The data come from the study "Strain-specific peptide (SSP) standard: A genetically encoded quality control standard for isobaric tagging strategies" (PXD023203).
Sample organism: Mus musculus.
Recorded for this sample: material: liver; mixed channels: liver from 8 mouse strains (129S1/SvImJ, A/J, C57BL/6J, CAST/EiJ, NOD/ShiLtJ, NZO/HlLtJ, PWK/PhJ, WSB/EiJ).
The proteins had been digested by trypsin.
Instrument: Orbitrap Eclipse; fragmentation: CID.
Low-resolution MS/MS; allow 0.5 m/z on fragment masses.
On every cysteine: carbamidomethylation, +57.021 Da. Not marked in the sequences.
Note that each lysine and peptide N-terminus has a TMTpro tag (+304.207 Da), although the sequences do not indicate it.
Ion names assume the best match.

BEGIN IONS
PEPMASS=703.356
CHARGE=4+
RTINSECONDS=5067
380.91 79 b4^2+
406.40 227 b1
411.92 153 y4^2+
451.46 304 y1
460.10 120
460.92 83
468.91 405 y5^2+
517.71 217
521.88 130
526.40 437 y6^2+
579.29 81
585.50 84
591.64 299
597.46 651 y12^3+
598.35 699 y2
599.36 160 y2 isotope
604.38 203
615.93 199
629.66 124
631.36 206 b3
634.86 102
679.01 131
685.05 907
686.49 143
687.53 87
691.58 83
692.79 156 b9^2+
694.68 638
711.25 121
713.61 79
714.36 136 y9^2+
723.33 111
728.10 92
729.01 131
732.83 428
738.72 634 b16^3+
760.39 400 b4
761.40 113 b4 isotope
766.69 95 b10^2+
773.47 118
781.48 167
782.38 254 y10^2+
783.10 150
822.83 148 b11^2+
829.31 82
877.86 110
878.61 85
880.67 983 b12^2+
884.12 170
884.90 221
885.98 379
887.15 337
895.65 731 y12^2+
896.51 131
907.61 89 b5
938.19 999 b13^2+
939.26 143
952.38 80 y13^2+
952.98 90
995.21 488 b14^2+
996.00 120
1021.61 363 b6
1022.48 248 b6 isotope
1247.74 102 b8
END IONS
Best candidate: TPQEFNPEHFLDDNHSFK
Probability: 99%
Also possible: none
Chemical formula: C115[13C]14H186N28[15N]4O38
Monoisotopic mass: 2809.3957 Da
Intensity explained: 58%
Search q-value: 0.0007
Observed mass: 2809.395 Da
Order not shown by the fragments: P2-Q3, P7-E8, H15-S16